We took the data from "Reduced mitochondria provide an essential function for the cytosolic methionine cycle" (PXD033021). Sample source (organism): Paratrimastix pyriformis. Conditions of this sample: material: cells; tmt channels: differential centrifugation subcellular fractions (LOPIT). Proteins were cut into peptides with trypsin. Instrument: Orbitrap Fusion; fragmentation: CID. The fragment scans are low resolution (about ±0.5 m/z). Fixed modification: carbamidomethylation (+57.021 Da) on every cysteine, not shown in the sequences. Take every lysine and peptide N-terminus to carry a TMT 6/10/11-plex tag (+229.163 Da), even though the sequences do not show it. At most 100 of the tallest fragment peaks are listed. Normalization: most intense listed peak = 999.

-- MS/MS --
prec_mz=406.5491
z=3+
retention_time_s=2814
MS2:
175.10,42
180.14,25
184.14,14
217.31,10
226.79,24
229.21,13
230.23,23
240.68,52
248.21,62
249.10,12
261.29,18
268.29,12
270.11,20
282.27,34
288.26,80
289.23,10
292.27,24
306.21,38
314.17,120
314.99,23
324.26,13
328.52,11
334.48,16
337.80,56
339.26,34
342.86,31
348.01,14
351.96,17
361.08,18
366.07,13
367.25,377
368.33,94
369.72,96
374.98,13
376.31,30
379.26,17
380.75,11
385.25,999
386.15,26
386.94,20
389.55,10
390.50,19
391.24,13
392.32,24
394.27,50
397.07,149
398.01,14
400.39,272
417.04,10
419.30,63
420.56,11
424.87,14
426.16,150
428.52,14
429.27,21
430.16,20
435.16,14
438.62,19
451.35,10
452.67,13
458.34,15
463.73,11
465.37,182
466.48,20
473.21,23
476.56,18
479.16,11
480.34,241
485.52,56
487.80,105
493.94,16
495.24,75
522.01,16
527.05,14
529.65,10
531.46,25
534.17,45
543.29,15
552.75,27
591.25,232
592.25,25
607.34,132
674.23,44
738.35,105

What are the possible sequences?
- HIM(ox)GDMIR (98%)

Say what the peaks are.
| m/z | ion |
|---|---|
| 175.10 | y1 +R |
| 288.26 | y2 +I |
| 419.30 | y3 +M |
| 591.25 | y5 +GD |
| 738.35 | y6 +M(ox) |
| 369.72 | y6^2 |
| 426.16 | y7^2 +I |
| 367.25 | b1 +H |
| 480.34 | b2 +I |
| 240.68 | b2^2 |
| 314.17 | b3^2 +M(ox) |
| 342.86 | b4^2 +G |
| 400.39 | b5^2 +D |
| 339.26 | a1 |
| 368.33 | b1 13C |
| 592.25 | y5 13C |

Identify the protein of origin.
Fe-hydrogenase (PAPYR_8158, A0ABQ8UGQ1), residues 325 to 332 (not unique: other genes encoding it, 1).

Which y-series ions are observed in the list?
y1, y2, y3, y5, y6 and y7.

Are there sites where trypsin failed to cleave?
Zero missed sites.